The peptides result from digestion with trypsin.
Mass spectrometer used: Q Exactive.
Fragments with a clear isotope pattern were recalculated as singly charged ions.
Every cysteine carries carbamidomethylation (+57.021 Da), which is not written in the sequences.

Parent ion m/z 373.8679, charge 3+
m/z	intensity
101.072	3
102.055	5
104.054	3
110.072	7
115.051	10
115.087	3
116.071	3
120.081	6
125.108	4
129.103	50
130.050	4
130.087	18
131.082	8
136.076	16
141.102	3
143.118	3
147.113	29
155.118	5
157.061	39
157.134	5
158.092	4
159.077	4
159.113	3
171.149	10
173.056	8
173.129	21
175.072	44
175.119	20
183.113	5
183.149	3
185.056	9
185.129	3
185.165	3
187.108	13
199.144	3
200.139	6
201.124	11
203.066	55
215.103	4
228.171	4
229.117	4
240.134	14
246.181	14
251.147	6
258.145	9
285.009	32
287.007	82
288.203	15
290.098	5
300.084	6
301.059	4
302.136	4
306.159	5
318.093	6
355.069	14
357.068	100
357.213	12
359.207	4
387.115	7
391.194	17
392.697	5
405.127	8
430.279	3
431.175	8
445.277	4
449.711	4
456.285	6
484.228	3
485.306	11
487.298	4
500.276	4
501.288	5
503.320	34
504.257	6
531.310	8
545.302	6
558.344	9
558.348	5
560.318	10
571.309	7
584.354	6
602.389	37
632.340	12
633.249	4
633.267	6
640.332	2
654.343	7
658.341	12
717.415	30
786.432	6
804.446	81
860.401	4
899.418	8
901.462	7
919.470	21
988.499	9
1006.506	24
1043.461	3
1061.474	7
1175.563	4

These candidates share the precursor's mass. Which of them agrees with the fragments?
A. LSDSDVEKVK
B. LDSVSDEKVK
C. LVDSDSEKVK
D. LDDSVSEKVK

Selected: A, LSDSDVEKVK. Compare the matched b and y ions: 10 for A, 6 for B, 4 for C and 6 for D.

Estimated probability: 99%
Assignments: y1 147.113; y2 246.181; y4 503.320; y5 602.389; y6 717.415; y6 2+ 359.207; y7 804.446; y8 919.470; y9 1006.506; b2 201.124; y1-H2O 129.103; y1-NH3 130.087; y2-H2O 228.171; y4-H2O 485.306; y7-H2O 786.432; y8-H2O 901.462; y9-H2O 988.499; b2-H2O 183.113; a2 173.129; internal-SDS 290.098; internal-DSD-H2O 300.084; internal-SDV 302.136; internal-DSD 318.093; internal-VEK 357.213; internal-SDSD 405.127; internal-SDVE 431.175; internal-VEKV 456.285; Imm-E 102.055